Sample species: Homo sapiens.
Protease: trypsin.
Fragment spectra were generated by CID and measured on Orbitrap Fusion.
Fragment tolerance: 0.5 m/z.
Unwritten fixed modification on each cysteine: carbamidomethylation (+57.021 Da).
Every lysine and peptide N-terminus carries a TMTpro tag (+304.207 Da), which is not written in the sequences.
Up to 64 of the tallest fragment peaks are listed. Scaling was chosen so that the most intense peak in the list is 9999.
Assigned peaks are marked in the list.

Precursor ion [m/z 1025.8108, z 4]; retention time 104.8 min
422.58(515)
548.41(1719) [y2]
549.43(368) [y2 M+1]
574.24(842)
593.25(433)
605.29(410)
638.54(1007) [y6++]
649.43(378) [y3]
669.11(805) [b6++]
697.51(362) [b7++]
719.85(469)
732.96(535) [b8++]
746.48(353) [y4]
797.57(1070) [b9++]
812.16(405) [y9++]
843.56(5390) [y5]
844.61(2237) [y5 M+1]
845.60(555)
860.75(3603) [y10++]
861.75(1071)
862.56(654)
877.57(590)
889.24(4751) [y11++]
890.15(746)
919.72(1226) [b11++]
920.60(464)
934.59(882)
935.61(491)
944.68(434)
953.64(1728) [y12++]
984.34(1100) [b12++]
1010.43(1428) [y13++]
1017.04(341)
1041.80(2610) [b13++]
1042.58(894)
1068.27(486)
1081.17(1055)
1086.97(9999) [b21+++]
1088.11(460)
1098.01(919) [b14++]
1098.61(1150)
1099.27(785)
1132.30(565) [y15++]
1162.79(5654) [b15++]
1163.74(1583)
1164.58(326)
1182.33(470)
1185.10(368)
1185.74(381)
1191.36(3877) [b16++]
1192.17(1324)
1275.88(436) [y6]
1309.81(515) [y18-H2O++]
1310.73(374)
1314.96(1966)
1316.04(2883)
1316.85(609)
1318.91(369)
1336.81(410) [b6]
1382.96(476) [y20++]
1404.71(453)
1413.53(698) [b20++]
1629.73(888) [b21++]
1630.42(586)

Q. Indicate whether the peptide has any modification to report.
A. Negative.

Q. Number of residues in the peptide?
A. It has 26 residues.

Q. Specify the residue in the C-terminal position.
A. Lysine, K.

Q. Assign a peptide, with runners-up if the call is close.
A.
  KEQTLQGAEEDEDLEGPPSYKPPTPK	99%

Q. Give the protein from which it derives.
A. Nectin-2 (NECTIN2, Q92692), residues 387 to 412.

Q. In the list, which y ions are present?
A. y2, y3, y4, y5, y6, y9, y10, y11, y12, y13, y15 and y20.

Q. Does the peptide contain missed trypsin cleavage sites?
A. The peptide has 1, after K1.